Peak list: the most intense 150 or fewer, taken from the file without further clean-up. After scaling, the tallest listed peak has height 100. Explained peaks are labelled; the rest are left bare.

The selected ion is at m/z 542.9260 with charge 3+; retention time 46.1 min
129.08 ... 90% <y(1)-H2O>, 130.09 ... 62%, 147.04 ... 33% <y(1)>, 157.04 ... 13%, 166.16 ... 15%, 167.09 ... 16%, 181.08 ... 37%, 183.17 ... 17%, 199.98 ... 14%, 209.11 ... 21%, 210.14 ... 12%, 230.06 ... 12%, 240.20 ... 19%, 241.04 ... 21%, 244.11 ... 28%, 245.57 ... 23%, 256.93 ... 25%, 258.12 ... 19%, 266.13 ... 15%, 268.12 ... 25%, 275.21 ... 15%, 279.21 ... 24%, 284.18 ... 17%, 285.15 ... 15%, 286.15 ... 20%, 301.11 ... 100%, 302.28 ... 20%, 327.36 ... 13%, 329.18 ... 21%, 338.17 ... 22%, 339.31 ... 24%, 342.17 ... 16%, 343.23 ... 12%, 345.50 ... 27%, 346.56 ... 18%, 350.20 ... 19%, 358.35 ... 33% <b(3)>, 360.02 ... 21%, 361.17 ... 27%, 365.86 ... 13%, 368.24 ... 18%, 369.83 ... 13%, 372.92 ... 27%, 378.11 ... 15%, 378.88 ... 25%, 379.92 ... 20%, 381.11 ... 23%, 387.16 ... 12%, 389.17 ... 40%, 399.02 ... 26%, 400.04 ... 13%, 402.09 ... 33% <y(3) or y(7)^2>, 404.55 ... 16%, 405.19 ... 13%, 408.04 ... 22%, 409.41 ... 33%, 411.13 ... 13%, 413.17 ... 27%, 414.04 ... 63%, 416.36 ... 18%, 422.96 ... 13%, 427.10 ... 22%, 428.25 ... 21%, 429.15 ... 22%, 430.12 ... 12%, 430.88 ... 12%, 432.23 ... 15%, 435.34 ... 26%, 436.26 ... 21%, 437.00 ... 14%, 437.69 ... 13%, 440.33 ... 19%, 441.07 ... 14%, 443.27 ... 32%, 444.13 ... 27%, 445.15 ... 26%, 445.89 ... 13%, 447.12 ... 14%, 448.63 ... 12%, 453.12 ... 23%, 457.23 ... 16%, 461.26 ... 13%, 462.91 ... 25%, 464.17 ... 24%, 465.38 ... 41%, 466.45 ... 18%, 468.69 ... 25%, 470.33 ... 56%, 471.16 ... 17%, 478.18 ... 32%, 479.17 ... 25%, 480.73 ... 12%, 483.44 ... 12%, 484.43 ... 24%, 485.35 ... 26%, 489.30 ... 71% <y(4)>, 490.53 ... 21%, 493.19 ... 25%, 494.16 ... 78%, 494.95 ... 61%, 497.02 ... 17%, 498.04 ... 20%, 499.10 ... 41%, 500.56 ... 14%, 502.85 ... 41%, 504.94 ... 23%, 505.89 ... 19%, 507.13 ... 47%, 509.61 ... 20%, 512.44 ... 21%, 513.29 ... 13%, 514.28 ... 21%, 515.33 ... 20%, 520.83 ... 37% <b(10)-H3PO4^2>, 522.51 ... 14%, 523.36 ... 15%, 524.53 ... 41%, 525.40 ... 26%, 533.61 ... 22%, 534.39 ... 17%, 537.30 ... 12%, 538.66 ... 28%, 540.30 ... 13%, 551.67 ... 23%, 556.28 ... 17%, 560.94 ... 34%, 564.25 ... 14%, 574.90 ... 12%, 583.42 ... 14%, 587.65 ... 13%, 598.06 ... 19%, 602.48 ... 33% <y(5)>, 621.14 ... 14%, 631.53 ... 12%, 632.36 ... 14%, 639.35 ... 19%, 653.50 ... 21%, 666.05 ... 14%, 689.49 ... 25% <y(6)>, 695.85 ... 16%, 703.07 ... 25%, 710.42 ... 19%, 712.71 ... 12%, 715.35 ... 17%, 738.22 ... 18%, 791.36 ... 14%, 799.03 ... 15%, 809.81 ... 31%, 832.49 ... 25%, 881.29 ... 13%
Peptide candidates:
- KNDSPDS[+79.9663]NSISVRK [0.65]
- KNDSPDSNS[+79.9663]ISVRK [0.15]
- KNDS[+79.9663]PDSNSISVRK [0.15]
Too few site-determining ions to place the modification firmly.
Source protein: Protein TRI1 (TRI1, Q05024) | Precursor neutral mass: 1625.756 Da

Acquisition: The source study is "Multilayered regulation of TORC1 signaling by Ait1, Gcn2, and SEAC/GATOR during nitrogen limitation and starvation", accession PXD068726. The sample material stems from Saccharomyces cerevisiae. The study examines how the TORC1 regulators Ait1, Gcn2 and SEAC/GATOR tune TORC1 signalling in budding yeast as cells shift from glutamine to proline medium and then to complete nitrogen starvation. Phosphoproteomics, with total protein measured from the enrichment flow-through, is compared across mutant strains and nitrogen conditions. The peptides result from digestion with trypsin. Note that the instrument was Orbitrap Fusion Lumos. Fragment tolerance: 0.5 m/z.